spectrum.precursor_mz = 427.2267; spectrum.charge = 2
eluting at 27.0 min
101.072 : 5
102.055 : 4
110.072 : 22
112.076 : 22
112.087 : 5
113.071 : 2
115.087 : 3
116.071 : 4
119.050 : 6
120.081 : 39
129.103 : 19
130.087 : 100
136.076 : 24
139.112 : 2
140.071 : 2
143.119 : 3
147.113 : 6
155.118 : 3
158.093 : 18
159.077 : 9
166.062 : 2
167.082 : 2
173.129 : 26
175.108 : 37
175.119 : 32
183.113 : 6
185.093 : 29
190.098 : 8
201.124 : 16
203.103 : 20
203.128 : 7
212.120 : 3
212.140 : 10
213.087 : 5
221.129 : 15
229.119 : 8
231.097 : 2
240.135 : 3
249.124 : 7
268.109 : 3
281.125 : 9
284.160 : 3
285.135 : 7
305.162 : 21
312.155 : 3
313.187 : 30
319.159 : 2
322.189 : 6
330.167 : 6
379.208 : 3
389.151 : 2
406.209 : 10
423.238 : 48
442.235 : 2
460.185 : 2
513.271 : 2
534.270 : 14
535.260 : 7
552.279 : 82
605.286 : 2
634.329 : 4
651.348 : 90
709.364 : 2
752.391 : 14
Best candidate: TTVETFR, 99%
PTMs: none
Molecular formula: C37H60N10O13
Precursor mass error: +5.5 ppm
Bonds covered: 6 of 6
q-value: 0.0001
Residues whose order the peaks leave open: none
Ion assignments:
175.119 y1
322.189 y2
423.238 y3
552.279 y4
651.348 y5
752.391 y6
203.103 b2
158.093 y1-NH3
305.162 y2-NH3
406.209 y3-NH3
534.270 y4-H2O
185.093 b2-H2O
284.160 b3-H2O
175.108 a2
173.129 internal-TV-CO
183.113 internal-TV-H2O
201.124 internal-TV
213.087 internal-ET-H2O
221.129 internal-TF-CO
229.119 internal-VE
231.097 internal-ET
249.124 internal-TF
312.155 internal-TVE-H2O
330.167 internal-TVE
102.055 imm. E
112.087 imm. R-NH3
120.081 imm. F

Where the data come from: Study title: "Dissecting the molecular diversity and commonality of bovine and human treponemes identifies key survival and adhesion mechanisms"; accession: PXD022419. Sample conditions: material: cell pellet. The proteins were cleaved with trypsin. The mass spectrometer used for acquisition was Q Exactive.